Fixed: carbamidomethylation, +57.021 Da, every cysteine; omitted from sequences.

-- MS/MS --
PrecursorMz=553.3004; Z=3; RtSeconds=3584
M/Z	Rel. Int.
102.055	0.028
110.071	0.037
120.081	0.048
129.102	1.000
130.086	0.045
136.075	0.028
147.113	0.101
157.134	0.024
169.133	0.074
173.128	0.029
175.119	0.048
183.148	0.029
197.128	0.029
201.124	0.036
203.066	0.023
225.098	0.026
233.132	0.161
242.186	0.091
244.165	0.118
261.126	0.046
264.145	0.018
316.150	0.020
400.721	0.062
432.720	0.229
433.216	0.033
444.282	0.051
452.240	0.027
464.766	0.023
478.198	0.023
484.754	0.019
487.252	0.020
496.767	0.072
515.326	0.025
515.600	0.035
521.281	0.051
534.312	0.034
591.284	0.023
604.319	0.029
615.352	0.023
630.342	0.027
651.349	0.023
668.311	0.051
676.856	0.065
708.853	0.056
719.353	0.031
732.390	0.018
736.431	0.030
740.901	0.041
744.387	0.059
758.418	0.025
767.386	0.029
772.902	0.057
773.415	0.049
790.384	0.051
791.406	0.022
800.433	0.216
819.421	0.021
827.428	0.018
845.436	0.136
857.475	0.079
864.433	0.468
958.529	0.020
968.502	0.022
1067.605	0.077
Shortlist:
#1 IKDSM[+15.9949]PLLEKNEPK, probability 0.99
Mods: oxidation on M5; Molecular formula: C72H124N18O24S; Theoretical neutral mass: 1656.8757 Da; Share of listed intensity explained: 43%; Bond coverage: 10 of 13; Protein: Tetratricopeptide repeat protein 7A (TTC7A, Q9ULT0); Location: 85-98; Protein's organism: Homo sapiens; Neutral mass: 1656.879 Da; Residues whose order the peaks leave open: S4-M5, P6-L7, N11-E12
Identified fragments:
y1-H2O 129.102
y2 244.165
y1 147.113
b2 242.186
y7 857.475
y9 1067.605
y12-CH4SO^2+ 676.856
y6 744.387
y13^2+ 772.902
y12^2+ 708.853
y1-NH3 130.086
y13-CH4SO^2+ 740.901
y9^2+ 534.312
imm E 102.055
y11^2+ 651.349
y5 615.352
b5 591.284
y4 487.252

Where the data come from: Sample from Homo sapiens. For digestion, trypsin was used. Fragmented by HCD.